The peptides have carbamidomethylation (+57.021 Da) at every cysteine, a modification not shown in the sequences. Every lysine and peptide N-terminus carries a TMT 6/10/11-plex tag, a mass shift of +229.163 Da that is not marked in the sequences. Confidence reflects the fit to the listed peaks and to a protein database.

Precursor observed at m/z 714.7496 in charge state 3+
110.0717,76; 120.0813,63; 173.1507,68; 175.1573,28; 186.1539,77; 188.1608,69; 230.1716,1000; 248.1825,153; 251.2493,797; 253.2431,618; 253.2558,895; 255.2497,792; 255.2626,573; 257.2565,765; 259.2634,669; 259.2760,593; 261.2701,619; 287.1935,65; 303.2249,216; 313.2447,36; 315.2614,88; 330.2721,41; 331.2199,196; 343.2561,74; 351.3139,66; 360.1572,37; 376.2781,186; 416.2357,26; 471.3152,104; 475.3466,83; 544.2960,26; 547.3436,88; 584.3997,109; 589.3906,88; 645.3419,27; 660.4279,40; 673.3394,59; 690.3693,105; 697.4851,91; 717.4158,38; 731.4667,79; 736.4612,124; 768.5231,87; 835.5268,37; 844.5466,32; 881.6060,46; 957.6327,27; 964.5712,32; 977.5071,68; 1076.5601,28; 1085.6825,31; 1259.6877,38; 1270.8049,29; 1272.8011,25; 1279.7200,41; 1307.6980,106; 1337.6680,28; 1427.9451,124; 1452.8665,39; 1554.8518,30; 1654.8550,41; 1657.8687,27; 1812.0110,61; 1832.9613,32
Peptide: TPFDKMEVFNVK, probability 90%
Bond coverage: 8 of 11
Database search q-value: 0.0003
Protein's organism: Mytilus galloprovincialis
Order not shown by the fragments: P2-D4, K5-M6
Labelled peaks: 376.28: y1, 475.35: y2, 589.39: y3, 736.46: y4, 835.53: y5, 964.57: y6, 1452.87: y8, 1812.01: y11, 331.22: b1, 690.37: b4, 303.22: a1, 547.34: a3, 120.08: imm F, 230.17: whole tag

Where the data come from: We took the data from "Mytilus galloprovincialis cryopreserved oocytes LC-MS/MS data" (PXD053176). organism=Mytilus galloprovincialis. Recorded for this sample: material: oocytes; multiplexed conditions: seawater control, DMSO 1.5 M, ethylene glycol 1.5 M, each cryoprotectant with flash freezing or monitored slow freezing; fraction: 8. enzyme=trypsin. The mass spectrometer was LTQ Orbitrap Elite.